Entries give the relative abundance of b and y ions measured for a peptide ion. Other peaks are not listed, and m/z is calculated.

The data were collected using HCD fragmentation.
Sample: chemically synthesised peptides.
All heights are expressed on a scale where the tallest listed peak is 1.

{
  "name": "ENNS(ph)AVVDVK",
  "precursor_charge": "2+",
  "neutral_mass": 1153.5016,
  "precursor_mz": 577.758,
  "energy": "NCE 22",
  "productMz": [147.113, 244.093, 246.181, 358.136, 361.208, 456.215, 460.277, 513.237, 559.345, 596.171, 630.382, 695.240, 794.308, 797.380, 909.335, 911.423, 1008.403],
  "h": [0.31, 0.10, 0.65, 0.02, 1.00, 0.10, 1.00, 0.11, 0.37, 0.02, 0.16, 0.09, 0.08, 0.13, 0.13, 0.15, 0.04],
  "annotation": ["y1", "b2", "y2", "b3", "y3", "y8²⁺", "y4", "y9²⁺", "y5", "b5", "y6", "b6", "b7", "y7", "b8", "y8", "b9"]
}

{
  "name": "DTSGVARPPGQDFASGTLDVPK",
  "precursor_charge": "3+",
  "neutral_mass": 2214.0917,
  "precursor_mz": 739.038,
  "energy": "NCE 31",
  "productMz": [147.113, 217.082, 244.166, 343.234, 361.135, 441.227, 458.261, 460.204, 531.241, 533.767, 571.345, 664.815, 672.393, 687.342, 700.334, 716.359, 729.414, 764.886, 816.446, 842.936, 878.455, 887.483, 927.989, 938.469, 956.500, 1000.016, 1034.552, 1066.528, 1149.579, 1181.555, 1328.623, 1399.660, 1528.764, 1755.902, 1757.845],
  "h": [0.09, 0.24, 1.00, 0.18, 0.12, 0.02, 0.07, 0.08, 0.02, 0.01, 0.03, 0.03, 0.02, 0.21, 0.04, 0.02, 0.11, 0.15, 0.25, 0.09, 0.54, 0.17, 0.11, 0.02, 0.24, 0.32, 0.05, 0.04, 0.04, 0.09, 0.02, 0.01, 0.03, 0.05, 0.02],
  "annotation": ["y1", "b2", "y2", "y3", "b4", "b9²⁺", "y4", "b5", "b6", "b11²⁺", "y5", "b13²⁺", "y6", "b7", "b14²⁺", "y14²⁺", "y7", "y15²⁺", "y8", "y16²⁺", "y17²⁺", "y9", "y18²⁺", "b10", "y19²⁺", "y20²⁺", "y10", "b11", "y11", "b12", "b13", "b14", "y15", "y17", "b18"]
}

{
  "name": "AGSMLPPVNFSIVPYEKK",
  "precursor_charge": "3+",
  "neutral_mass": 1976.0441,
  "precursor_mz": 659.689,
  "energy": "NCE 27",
  "productMz": [147.113, 216.098, 275.208, 284.160, 347.138, 460.222, 664.366, 710.895, 759.422, 763.435, 815.964, 881.484, 963.551, 1420.783],
  "h": [0.02, 0.03, 0.02, 0.01, 0.03, 0.05, 0.05, 0.03, 1.00, 0.02, 0.11, 0.01, 0.01, 0.01],
  "annotation": ["y1", "b3", "y2", "y4²⁺", "b4", "b5", "y5", "y12²⁺", "y13²⁺", "y6", "y14²⁺", "y15²⁺", "y8", "y12"]
}

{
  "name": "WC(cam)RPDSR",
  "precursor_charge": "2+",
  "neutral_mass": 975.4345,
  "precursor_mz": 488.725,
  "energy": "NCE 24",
  "productMz": [175.119, 262.151, 474.231, 503.218, 715.298, 802.330],
  "h": [0.02, 1.00, 0.03, 0.02, 0.92, 0.01],
  "annotation": ["y1", "y2", "y4", "b3", "b5", "b6"]
}

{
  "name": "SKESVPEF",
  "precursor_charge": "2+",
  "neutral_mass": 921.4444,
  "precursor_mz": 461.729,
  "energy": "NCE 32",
  "productMz": [166.086, 216.134, 295.129, 314.669, 345.177, 392.182, 432.209, 531.277, 628.330, 757.373],
  "h": [1.00, 0.17, 0.06, 0.03, 0.13, 0.56, 0.08, 0.56, 0.04, 0.13],
  "annotation": ["y1", "b2", "y2", "b6²⁺", "b3", "y3", "b4", "b5", "b6", "b7"]
}